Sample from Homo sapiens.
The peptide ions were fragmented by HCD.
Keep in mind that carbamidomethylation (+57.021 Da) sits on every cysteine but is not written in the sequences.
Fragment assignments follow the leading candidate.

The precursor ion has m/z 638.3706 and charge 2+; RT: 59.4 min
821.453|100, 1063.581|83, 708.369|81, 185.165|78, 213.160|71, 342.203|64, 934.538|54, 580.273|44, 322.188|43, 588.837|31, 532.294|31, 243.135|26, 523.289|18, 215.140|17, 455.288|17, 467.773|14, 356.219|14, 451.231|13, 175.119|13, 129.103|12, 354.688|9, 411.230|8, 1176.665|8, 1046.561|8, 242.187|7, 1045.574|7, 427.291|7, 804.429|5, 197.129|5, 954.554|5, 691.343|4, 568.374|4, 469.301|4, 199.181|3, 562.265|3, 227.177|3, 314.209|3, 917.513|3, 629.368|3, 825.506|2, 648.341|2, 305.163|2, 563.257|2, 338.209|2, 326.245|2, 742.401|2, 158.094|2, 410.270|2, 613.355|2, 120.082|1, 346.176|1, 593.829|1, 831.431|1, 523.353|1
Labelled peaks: y_1 = 175.119 | y_2 = 322.188 | y_3 = 451.231 | y_4 = 580.273 | y_5 = 708.369 | y_5++ = 354.688 | y_6 = 821.453 | y_6++ = 411.230 | y_7 = 934.538 | y_7++ = 467.773 | y_8 = 1063.581 | y_8++ = 532.294 | y_9 = 1176.665 | y_9++ = 588.837 | b_2 = 213.160 | b_3 = 342.203 | b_4 = 455.288 | b_5 = 568.374 | b_7 = 825.506 | b_8 = 954.554 | y_1-NH3 = 158.094 | y_2-NH3 = 305.163 | y_4-H2O = 562.265 | y_5-NH3 = 691.343 | y_5-NH3++ = 346.176 | y_6-NH3 = 804.429 | y_7-NH3 = 917.513 | y_8-H2O = 1045.574 | y_8-NH3 = 1046.561 | y_8-H2O++ = 523.289 | a_2 = 185.165 | a_3 = 314.209 | a_4 = 427.291 | p-H2O++ = 629.368 | internal IL-CO = 199.181 | internal LE-CO = 215.140 | internal IL = 227.177 | internal LK = 242.187 | internal LE = 243.135 | internal LEI-H2O = 338.209 | internal LEI = 356.219 | internal LEIL = 469.301 | imm(F) = 120.082
Proposed peptide: VLEILKEEFR 99%
Mods: none | Chemical formula: C59H98N14O17 | Theoretical neutral mass: 1274.7234 Da | Matched intensity: 97% | Backbone bonds with an ion: 9 of 9 | Species: Homo sapiens | Residues the ladder does not order: none